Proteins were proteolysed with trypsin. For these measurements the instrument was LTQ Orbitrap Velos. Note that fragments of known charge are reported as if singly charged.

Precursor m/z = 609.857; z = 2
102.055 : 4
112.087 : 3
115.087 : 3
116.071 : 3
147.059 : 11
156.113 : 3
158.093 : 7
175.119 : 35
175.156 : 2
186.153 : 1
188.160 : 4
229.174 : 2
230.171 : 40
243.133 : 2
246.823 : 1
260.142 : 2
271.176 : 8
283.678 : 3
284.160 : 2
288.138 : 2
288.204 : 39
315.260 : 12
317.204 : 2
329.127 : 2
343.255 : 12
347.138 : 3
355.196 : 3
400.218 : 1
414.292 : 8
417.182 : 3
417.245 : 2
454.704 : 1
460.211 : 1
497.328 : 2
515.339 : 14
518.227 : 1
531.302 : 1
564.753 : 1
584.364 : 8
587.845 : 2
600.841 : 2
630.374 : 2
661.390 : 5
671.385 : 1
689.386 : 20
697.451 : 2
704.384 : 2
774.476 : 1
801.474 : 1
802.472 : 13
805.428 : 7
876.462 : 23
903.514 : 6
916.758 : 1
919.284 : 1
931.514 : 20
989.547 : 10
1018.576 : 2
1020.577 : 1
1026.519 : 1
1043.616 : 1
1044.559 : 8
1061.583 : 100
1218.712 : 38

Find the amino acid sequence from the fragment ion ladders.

A neutral mass of 1217.699 Da follows from the precursor at m/z 609.857 with charge 2+.

Take water plus a proton (19.018) as the start and read the y series from the C-terminus:
y1 175.119: +156.101 = R
y2 288.204: +113.085 = L/I
y3 417.245: +129.041 = E
y5 704.384: +287.139 = a mass that would fit C(+71.04) + L/I, or M + R, or T + W
y6 805.428: +101.044 = T
y7 876.462: +71.034 = A
Beyond the last y ion, up to the whole peptide (MH+): 342.24 = L/I with the terminal +229.16

Reading from the N-terminal end, the b series starts at a proton (1.007):
b1 343.255: +342.248 = L/I with the terminal +229.16
b2 414.292: +71.037 = A
b3 515.339: +101.047 = T
b4 689.386: +174.047 = C(+71.04)
b5 802.472: +113.086 = L/I
b6 931.514: +129.042 = E
Last b ion to whole peptide (MH+, less water): 269.18 = a mass that would fit L/I + R

Result: (tmt)-IATC(pam)LELR, 1217.700 Da (calculated). The masses do not tell L from I, so that choice is not read from the ladders.

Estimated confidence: 0.99
Peak identities:
y1 175.119
y2 288.204
y3 417.245
y5 704.384
y6 805.428
y7 876.462
b1 343.255
b2 414.292
b3 515.339
b4 689.386
b5 802.472
b6 931.514
y1-NH3 158.093
y2-NH3 271.176
y3-NH3 400.218
b3-H2O 497.328
a1 315.260
a4 661.390
a5 774.476
a6 903.514
parent 1218.712
LE internal 243.133
C(pam)L-CO internal 260.142
C(pam)L internal 288.138
ATC(pam)-H2O internal 329.127
ATC(pam) internal 347.138
C(pam)LE internal 417.182
TC(pam)LE internal 518.227
imm(E) 102.055
imm(R-NH3) 112.087
cleaved tag 230.171